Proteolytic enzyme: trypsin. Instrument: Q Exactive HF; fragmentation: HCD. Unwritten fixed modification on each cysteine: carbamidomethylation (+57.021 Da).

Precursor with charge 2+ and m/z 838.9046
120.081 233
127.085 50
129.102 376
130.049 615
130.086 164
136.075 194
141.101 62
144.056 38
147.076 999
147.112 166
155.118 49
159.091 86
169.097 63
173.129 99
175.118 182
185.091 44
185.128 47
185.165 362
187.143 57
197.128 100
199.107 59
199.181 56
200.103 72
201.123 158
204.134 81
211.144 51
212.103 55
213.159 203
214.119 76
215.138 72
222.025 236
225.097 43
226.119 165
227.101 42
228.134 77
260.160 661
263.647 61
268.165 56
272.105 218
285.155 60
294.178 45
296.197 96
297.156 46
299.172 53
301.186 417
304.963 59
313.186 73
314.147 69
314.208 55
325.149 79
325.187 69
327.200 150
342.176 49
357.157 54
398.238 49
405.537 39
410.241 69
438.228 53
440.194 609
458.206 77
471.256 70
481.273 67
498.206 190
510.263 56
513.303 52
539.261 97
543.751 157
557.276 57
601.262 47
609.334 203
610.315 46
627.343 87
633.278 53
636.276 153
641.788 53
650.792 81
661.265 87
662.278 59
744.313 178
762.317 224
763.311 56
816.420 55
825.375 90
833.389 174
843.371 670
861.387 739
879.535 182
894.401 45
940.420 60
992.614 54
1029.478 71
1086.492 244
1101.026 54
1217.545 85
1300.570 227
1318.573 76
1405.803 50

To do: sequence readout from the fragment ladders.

Neutral precursor mass: 1675.795 Da, from m/z 838.9046 at charge 2+.

y ladder (C-terminus first), start = water + proton (19.018):
y1 147.076: +128.058 = Q
y2 260.160: +113.084 = L/I
y 816.420: +556.260 = an unread stretch
From the last y ion to the whole peptide (MH+): 860.38 = an unread stretch

b fragments, read from the N-terminus, starting with one proton (1.007):
b 498.206: +497.199 = an unread stretch
b 661.265: +163.059 = Y
b 762.317: +101.052 = T
b 861.387: +99.070 = V
b 1029.478: +168.091 = a gap that could be A + P
b 1086.492: +57.014 = G
b 1217.545: +131.053 = M
b 1318.573: +101.028 = T
Mass difference, last b ion to MH+ minus H2O: 340.22 = an unread stretch

Across the two ladders, b 1318.573 to the complement of y 260.160: 99.08 = V

Partial sequence: {497.199}YTV{168.091}GMTVLQ. Read L as L or I.

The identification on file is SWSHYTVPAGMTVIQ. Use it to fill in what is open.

SWSH weighs 497.202, for the gap of 497.199.
PA weighs 168.090, for the gap of 168.091.
The peptide's calculated mass is 1675.803 Da.

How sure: 99%
Assigned peaks: y1 147.076, b7 861.387, b7-18 843.371, y2 260.160, y1-17 130.049, int. VI-28 185.165, b10 1086.492, b12-18 1300.570, b6 762.317, int. VI 213.159, imm. Y 136.075, b4 498.206, b6-18 744.313, a7 833.389, int. PAG 226.119, int. TV 201.123, b10(2+) 543.751, int. VP 197.128, int. TV-28 173.129, int. TVI-18 296.197, b5 661.265, imm. W 159.091, b11 1217.545, b12-18(2+) 650.792, int. PAGMT 458.206, b12 1318.573, b9 1029.478, int. VPAG 325.187, int. PA 169.097, int. PA-28 141.101, b8-18 940.420, int. PAGMTV 557.276, int. VPA 268.165, int. TVI 314.208, y8 816.420, int. PAGM 357.157, a5 633.278, int. SH 225.097